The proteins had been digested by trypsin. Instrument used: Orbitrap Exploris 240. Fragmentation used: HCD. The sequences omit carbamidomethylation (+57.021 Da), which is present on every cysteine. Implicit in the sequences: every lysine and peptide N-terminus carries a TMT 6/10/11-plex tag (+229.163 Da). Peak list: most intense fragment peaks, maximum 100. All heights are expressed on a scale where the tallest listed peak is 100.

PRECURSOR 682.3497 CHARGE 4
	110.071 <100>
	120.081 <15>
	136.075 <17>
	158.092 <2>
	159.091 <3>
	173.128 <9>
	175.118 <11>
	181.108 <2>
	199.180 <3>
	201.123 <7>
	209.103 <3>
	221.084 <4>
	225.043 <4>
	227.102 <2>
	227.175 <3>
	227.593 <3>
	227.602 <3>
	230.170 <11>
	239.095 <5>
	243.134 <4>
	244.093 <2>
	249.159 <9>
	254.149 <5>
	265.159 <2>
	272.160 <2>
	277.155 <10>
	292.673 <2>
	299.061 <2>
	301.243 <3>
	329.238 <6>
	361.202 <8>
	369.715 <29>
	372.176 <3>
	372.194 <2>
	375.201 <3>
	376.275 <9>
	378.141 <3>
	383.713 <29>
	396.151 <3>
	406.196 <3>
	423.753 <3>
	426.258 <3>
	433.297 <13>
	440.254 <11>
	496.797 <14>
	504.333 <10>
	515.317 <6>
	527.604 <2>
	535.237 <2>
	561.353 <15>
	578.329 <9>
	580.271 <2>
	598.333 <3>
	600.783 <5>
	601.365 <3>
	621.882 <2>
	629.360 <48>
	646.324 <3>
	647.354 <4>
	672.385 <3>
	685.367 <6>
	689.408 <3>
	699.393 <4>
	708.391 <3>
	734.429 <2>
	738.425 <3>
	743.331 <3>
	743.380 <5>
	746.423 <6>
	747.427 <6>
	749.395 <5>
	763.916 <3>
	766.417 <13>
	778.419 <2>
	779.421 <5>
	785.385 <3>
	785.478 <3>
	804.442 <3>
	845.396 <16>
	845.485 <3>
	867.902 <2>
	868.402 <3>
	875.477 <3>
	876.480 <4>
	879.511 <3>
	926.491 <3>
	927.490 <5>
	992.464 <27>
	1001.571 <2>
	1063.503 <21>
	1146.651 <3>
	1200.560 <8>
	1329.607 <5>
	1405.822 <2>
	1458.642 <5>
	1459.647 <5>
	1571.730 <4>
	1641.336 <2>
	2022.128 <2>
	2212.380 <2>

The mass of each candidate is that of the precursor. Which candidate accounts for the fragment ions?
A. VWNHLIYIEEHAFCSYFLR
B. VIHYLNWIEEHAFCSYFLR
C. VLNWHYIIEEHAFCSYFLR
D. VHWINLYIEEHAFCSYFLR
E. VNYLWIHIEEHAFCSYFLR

A, VWNHLIYIEEHAFCSYFLR.

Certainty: 0.99
Peak labels:
Imm-H: 110.071
b3: 629.360
b4 2+: 383.713
y7: 992.464
y8: 1063.503
Imm-Y: 136.075
y6: 845.396
Imm-F: 120.081
b6 2+: 496.797
b4: 766.417
b5 2+: 440.254
cleaved tag: 230.170
y1: 175.118
int(IY): 277.155
b7 2+: 578.329
int(IY-CO): 249.159
y9: 1200.560
b2: 515.317
y5: 685.367
b1: 329.238
y11 isotope: 1459.647
y9 2+: 600.783
y11: 1458.642
b4-NH3: 749.395
y10: 1329.607
y12: 1571.730
int(IE): 243.134
b9 2+: 699.393
int(EEH): 396.151
b4-NH3 2+: 375.201
int(LI-CO): 199.180
b5: 879.511
b10 2+: 763.916
int(YIE): 406.196
int(EEH-H2O): 378.141
y13 2+ isotope: 868.402
Imm-W: 159.091
int(HA): 209.103
int(LI): 227.175
int(IEE): 372.176
a4: 738.425
y4: 598.333
a1: 301.243
a3: 601.365
int(HA-CO): 181.108
y1-NH3: 158.092
y13 2+: 867.902
int(YIEE): 535.237